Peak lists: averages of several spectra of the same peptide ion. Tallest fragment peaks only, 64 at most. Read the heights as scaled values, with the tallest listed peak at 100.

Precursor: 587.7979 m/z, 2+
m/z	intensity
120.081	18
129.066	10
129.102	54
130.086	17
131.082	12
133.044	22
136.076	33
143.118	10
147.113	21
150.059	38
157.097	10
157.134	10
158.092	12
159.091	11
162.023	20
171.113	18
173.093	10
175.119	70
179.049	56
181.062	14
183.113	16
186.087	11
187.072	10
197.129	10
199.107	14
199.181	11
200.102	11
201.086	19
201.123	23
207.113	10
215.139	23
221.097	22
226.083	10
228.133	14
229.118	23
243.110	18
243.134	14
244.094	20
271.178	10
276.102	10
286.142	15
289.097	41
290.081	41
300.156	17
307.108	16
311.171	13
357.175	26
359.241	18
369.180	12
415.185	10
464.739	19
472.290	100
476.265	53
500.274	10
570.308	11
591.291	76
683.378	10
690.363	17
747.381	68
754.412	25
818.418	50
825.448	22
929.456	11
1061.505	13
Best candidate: LDQAGVN[Deamidated]GIMR - secure, 99%
Chemical formula: C48H83N15O17S
Monoisotopic mass: 1173.5812 Da
Explained intensity: 32%
From protein: Aminodeoxychorismate lyase (pabC, P28305)
Position in protein: 192-202
Order not shown by the fragments: G8-M10
Ion assignments: y5 591.29 | y1 175.12 | y7 747.38 | y4 476.27 | y8 818.42 | b3 357.18 | a2 201.12 | b2 229.12 | y6 690.36 | internal-N[Deamidated]GI 286.14 | internal-AGV 228.13 | y10 1061.51 | y1-NH3 158.09 | y9-NH3 929.46

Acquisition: Taxonomy: Escherichia coli. Fragmentation used: HCD.